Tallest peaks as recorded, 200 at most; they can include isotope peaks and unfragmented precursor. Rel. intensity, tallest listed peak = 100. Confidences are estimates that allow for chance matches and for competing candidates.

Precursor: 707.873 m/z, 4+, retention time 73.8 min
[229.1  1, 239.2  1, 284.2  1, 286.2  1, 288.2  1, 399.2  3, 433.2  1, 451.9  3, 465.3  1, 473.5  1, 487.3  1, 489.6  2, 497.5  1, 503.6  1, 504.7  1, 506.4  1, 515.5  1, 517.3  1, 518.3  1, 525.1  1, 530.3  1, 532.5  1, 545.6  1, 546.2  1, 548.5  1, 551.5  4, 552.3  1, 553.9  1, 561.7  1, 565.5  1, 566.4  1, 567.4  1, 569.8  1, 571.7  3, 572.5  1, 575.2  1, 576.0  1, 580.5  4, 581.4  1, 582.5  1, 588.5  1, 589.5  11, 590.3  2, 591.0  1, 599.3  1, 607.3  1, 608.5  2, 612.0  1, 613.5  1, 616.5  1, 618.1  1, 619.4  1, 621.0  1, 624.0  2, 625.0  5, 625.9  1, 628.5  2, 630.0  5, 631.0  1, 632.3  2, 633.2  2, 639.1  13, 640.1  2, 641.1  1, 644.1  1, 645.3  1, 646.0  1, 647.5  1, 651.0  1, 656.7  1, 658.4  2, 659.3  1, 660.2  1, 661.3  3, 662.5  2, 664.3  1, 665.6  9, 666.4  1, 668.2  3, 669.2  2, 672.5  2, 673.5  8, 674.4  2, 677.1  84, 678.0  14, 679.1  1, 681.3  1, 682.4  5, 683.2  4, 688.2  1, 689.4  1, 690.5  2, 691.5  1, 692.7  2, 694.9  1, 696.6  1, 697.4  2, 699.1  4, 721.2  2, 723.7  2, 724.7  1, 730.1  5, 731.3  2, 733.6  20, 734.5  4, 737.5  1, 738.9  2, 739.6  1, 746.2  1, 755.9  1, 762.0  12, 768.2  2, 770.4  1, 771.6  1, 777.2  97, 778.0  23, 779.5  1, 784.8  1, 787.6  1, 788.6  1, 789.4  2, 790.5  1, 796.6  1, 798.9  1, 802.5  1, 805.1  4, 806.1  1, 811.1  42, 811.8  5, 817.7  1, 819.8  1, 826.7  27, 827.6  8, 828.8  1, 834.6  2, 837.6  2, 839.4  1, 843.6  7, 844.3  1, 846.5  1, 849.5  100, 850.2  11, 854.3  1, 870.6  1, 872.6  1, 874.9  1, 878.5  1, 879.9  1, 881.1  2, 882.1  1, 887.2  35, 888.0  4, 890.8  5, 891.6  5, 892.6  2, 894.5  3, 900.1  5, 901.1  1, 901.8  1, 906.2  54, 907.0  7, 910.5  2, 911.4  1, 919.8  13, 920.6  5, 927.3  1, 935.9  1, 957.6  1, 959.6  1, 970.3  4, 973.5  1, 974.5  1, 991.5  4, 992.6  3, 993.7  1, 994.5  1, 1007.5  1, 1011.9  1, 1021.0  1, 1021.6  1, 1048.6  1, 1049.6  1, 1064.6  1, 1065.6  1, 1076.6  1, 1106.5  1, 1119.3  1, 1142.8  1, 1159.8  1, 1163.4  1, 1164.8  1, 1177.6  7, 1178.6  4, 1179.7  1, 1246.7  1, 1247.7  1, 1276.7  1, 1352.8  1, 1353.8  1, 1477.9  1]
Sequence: LGIDFDKTTGEVSLPINASFDKVFSK - 99%
Formula: C129H202N30O41 | Cleavages seen: 13 of 25 | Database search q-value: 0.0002 | Precursor neutral mass: 2827.463 Da | Order not shown by the fragments: K7-T8, G10-E11, P15-D21, K22-K26
Peak identities: 608.5 = y5; 677.1 = y12(2+); 733.6 = y13(2+); 777.2 = y14(2+); 826.7 = y15(2+); 551.5 = y15(3+); 919.8 = y17(2+); 970.3 = y18(2+); 762.0 = y21(3+); 811.1 = y22(3+); 849.5 = y23(3+); 887.2 = y24(3+); 906.2 = y25(3+); 399.2 = b4; 661.3 = b6; 991.5 = b9; 1177.6 = b11; 589.5 = b11(2+); 639.1 = b12(2+); 682.4 = b13(2+); 738.9 = b14(2+); 673.5 = b13-H2O(2+); 992.6 = b9 iso1; 1178.6 = b11 iso1

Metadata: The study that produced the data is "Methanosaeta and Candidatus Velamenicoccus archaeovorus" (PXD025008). Digestion protease: trypsin. The measurements used LTQ Orbitrap Velos as the mass spectrometer and CID for fragmentation. Low-resolution MS/MS; allow 0.5 m/z on fragment masses.